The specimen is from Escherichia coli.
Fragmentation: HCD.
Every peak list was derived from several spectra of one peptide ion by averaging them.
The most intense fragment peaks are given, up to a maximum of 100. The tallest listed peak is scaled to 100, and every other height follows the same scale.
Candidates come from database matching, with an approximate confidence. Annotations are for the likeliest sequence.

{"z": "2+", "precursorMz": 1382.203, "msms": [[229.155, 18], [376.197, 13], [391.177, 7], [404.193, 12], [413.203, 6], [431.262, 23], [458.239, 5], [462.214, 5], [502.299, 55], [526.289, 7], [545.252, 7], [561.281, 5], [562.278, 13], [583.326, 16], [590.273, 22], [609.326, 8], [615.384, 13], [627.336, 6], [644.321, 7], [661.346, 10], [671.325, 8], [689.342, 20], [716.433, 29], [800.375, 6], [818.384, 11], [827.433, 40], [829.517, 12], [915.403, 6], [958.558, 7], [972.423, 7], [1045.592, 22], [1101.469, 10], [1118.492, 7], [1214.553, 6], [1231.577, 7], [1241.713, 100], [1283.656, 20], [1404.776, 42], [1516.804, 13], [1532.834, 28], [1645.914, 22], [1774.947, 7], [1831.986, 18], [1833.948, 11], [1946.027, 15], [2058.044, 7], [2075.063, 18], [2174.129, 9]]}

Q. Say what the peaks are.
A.
y12	1241.713
y5	502.299
y13	1404.776
y7	716.433
y14	1532.834
y4	431.262
y15	1645.914
b6	590.273
y10	1045.592
b7	689.342
y17	1831.986
y19	2075.063
y18	1946.027
a5	376.197
y6	615.384
a6	562.278
y8	829.517
b5	404.193
b8	818.384
b11-17	1101.469
a7	661.346
y20	2174.129
b7-18	671.325
b11	1118.492
y19-17	2058.044
b12	1231.577
y9	958.558
b10-17	972.423
internal GFW	391.177
internal PVSEI	526.289
y16	1774.947
b8-18	800.375
b12-17	1214.553
internal PVSE	413.203
b9-17	915.403
internal PVSEIT	627.336
internal AGFW	462.214

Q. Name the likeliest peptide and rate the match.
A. GAAGFWVENGEIQYPVSEITIAGNLK (confidence 99%)

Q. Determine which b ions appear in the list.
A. b5, b6, b7, b8, b11 and b12.